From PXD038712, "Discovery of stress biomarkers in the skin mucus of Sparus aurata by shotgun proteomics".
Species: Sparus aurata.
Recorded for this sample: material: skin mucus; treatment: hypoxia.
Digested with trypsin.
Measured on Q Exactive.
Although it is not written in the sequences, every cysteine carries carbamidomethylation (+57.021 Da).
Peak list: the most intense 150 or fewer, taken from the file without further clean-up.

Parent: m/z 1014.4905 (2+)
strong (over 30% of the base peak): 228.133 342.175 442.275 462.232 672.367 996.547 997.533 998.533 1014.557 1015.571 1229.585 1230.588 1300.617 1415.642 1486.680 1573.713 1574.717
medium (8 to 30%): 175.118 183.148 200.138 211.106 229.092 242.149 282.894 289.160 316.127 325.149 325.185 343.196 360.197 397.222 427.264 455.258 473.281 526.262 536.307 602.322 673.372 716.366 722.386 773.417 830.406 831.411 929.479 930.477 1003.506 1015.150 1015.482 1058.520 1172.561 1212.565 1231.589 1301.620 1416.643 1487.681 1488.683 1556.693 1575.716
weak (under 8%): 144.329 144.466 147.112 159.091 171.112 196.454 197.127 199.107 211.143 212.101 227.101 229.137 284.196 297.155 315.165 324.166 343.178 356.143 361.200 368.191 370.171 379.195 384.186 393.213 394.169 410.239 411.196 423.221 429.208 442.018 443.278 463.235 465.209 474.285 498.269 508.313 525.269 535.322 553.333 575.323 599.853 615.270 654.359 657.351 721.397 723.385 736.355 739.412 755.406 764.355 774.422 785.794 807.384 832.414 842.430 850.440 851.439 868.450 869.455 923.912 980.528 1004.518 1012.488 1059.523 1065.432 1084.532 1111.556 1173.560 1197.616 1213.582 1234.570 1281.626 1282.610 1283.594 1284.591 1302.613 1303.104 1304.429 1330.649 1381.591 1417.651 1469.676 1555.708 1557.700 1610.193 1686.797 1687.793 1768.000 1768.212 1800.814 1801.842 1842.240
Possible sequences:
  INNLSADAGNEVNNELANR (prob. 99%)
Calculated monoisotopic mass: 2026.9668 Da
Backbone bonds with an ion: 17 of 18
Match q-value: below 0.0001
From protein: Family with sequence similarity 49 member Ba (LOC115572486, A0A671URU4)
Protein's organism: Sparus aurata
Labelled peaks: 175.118: y1+, 200.138: a2+, 211.106: b2-NH3+, 228.133: b2+, 229.092: int(NN), 229.137: b2+ isotope, 289.160: y2+, 297.155: int(NLS-H2O), 315.165: int(NLS), 324.166: b3-H2O+, 325.149: b3-NH3+, 342.175: b3+, 343.178: b3+ isotope, 360.197: y3+, 361.200: y3+ isotope, 427.264: a4+, 429.208: int(NNLS), 455.258: b4+, 473.281: y4+, 474.285: y4+ isotope, 525.269: b5-NH3+, 602.322: y5+, 716.366: y6+, 830.406: y7+, 831.411: y7+ isotope, 832.414: y7+ 2nd isotope, 929.479: y8+, 930.477: y8+ isotope, 1058.520: y9+, 1059.523: y9+ isotope, 1172.561: y10+, 1173.560: y10+ isotope, 1229.585: y11+, 1230.588: y11+ isotope, 1231.589: y11+ 2nd isotope, 1282.610: y12-H2O+, 1283.594: y12-NH3+, 1284.591: y12-NH3+ isotope, 1300.617: y12+, 1301.620: y12+ isotope, 1302.613: y12+ 2nd isotope, 1415.642: y13+, 1416.643: y13+ isotope, 1417.651: y13+ 2nd isotope, 1486.680: y14+, 1487.681: y14+ isotope, 1488.683: y14+ 2nd isotope, 1556.693: y15-NH3+, 1557.700: y15-NH3+ isotope, 1573.713: y15+, 1574.717: y15+ isotope, 1575.716: y15+ 2nd isotope, 1686.797: y16+, 1687.793: y16+ isotope